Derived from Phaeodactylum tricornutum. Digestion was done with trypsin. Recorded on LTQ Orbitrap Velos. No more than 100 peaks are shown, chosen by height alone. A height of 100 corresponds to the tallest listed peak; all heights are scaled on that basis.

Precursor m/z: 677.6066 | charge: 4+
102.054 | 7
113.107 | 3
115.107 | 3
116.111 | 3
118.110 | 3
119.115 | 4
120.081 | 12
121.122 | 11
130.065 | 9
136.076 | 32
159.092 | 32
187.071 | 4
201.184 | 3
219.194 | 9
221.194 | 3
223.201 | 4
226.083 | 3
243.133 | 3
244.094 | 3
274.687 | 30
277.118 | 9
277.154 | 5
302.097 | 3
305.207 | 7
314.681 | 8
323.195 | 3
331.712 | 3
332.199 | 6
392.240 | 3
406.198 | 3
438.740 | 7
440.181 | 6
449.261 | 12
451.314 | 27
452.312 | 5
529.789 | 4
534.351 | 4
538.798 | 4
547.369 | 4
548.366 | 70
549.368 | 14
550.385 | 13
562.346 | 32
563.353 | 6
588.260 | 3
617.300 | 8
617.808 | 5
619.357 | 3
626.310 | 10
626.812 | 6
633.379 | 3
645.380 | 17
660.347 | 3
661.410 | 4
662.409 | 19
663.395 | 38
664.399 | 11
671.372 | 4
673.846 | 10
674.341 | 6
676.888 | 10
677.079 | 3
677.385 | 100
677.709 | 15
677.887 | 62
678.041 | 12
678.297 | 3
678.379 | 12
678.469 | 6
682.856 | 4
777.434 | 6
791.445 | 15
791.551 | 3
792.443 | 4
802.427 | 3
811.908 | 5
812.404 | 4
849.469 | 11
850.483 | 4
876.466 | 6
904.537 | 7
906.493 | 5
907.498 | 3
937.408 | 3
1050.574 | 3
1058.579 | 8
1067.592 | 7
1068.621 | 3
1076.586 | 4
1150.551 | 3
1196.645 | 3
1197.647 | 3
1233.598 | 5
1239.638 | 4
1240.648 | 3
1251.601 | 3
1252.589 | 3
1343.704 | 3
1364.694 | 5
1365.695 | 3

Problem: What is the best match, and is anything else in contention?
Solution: (itraq8)-SGITWGEDTLFEYLENPK(itraq8)
Est. probability: 99%

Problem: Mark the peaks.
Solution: y2 548.366; b4 663.395; immonium W 159.092; b3 562.346; immonium Y 136.076; y2(2+) 274.687; y1 451.314; y3 662.409; b4-H2O 645.380; y4 791.445; y2 13C 549.368; b2 449.261; b5 849.469; reporter 121.122; b4 13C 664.399; int FE 277.118; y5 904.537; y6 1067.592; immonium E 102.054; b3 13C 563.353; int FEY 440.181; b9-H2O 1233.598; b10 1364.694; b6 906.493; int YL 277.154; y4 13C 792.443; reporter 119.115; a3 534.351; int GE 187.071; int LE 243.133; y7 1196.645; reporter 113.107; y8 1343.704; y7 13C 1197.647; y3-NH3(2+) 323.195; b1 392.240; b9 1251.601; b8 1150.551; int GED 302.097; y3(2+) 331.712; reporter 118.110; reporter 115.107; reporter 116.111; y6-NH3 1050.574; b10 13C 1365.695; b6 13C 907.498

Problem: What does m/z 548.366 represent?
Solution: At m/z 548.366 the ion is y2, which denotes the last 2 residues (PK), charge 1+.

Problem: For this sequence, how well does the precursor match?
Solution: The calculated m/z equals 677.6073; accordingly, the error equals -1.1 ppm.

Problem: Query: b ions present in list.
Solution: b1, b2, b3, b4, b5, b6, b8, b9 and b10.